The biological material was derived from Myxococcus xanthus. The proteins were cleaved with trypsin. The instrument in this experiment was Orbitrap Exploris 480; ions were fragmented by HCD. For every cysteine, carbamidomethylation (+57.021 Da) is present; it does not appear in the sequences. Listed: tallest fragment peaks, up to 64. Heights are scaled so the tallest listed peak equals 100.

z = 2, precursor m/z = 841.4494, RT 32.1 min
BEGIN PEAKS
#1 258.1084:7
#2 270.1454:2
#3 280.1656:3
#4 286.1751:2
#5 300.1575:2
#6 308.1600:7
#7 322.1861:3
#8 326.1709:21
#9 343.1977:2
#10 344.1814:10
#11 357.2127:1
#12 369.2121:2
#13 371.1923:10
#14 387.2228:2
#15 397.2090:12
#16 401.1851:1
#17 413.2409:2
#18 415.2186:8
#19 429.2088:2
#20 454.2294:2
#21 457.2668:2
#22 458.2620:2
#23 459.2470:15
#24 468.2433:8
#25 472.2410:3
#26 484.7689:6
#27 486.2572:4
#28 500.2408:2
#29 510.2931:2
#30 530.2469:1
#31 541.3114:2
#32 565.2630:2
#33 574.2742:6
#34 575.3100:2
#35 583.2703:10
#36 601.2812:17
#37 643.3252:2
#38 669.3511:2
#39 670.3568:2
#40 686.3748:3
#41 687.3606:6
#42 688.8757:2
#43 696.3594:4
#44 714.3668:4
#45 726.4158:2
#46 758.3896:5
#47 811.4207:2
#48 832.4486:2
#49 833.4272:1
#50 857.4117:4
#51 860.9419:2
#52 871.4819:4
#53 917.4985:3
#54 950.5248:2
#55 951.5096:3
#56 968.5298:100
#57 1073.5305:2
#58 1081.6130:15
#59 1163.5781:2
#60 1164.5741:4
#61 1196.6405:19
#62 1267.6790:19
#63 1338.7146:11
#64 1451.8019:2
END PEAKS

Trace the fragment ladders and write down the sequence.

The precursor's neutral mass is 1680.884 Da, given m/z 841.4494 and charge 2+.

The y-ion series, read from the C-terminus, with a start of 19.018 (water plus a proton):
y2 322.1861: +303.1683 = a gap (could be F + R, in either order)
y3 459.2470: +137.0609 = H
y4 574.2742: +115.0272 = D
y5 687.3606: +113.0864 = L/I
y6 758.3896: +71.0290 = A
y7 871.4819: +113.0923 = L/I
y8 968.5298: +97.0479 = P
y9 1081.6130: +113.0832 = L/I
y10 1196.6405: +115.0275 = D
y11 1267.6790: +71.0385 = A
y12 1338.7146: +71.0356 = A
y13 1451.8019: +113.0873 = L/I
What remains between the final y ion and the whole peptide (MH+)? 230.09 = a gap (could be E + T, or M + V, in either order)

The b series is read from the N-terminus and starts from a proton (1.007):
b? 344.1814: +343.1741 = a stretch that the mass alone does not identify
b? 415.2186: +71.0372 = A
b? 486.2572: +71.0386 = A
b? 601.2812: +115.0240 = D
b? 714.3668: +113.0856 = L/I
b? 811.4207: +97.0539 = P

What the steps support is [gap 230.09]LAADLPLALDH[gap 303.1683]; they leave the rest open. L is written for L/I.

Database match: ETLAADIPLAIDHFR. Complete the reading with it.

ET accounts for the 230.09 gap (calc. 230.090).
FR accounts for the 303.1683 gap (calc. 303.170).
Calculated mass 1680.884 Da; observed 1680.884 Da.

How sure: 0.99
Explained peaks: 258.11 int. AAD; 286.18 int. TLA; 300.16 int. ADI; 322.19 y2; 326.17 b3-H2O; 344.18 b3; 357.21 int. TLAA; 371.19 int. LAAD; 387.22 a4; 397.21 b4-H2O; 413.24 int. LAID; 415.22 b4; 458.26 a5; 459.25 y3; 468.24 b5-H2O; 484.77 y8 2+; 486.26 b5; 510.29 int. PLAID; 541.31 y9 2+; 574.27 y4; 583.27 b6-H2O; 601.28 b6; 669.35 y5-H2O; 686.37 a7; 687.36 y5; 696.36 b7-H2O; 714.37 b7; 758.39 y6; 811.42 b8; 832.45 precursor-H2O 2+; 871.48 y7; 950.52 y8-H2O; 951.51 y8-NH3; 968.53 y8; 1081.61 y9; 1196.64 y10; 1267.68 y11; 1338.71 y12; 1451.80 y13